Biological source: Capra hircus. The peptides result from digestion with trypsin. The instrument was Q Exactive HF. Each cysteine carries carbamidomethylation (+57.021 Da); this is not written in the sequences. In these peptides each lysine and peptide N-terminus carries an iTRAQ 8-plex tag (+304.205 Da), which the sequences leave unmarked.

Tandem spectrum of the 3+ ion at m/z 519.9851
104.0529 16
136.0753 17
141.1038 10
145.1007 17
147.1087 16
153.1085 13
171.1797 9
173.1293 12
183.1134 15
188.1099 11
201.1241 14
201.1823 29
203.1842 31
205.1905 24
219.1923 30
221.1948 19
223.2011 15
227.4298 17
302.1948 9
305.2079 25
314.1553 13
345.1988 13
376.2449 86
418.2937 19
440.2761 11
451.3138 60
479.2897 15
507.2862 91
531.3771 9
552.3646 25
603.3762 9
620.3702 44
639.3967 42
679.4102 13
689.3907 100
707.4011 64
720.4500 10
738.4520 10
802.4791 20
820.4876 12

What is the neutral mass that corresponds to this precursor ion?
Applying (m/z − 1.00728) × 3 yields 1556.933 Da.

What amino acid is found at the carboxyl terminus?
Lysine, i.e. K.

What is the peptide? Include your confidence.
- AMLSLVSTK - almost certain, 99%

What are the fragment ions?
Imm-M at 104.0529; intact tag at 305.2079; b1 at 376.2449; y1 at 451.3138; a2 at 479.2897; b2 at 507.2862; y2 at 552.3646; b3 at 620.3702; y3 at 639.3967; a4 at 679.4102; b4-H2O at 689.3907; b4 at 707.4011; y4-H2O at 720.4500; y4 at 738.4520; b5-H2O at 802.4791; b5 at 820.4876

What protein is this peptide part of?
Receptor-type tyrosine-protein phosphatase gamma (A0A8C2SAA8), residues 1403 to 1411; number of other genes with the same peptide: 2.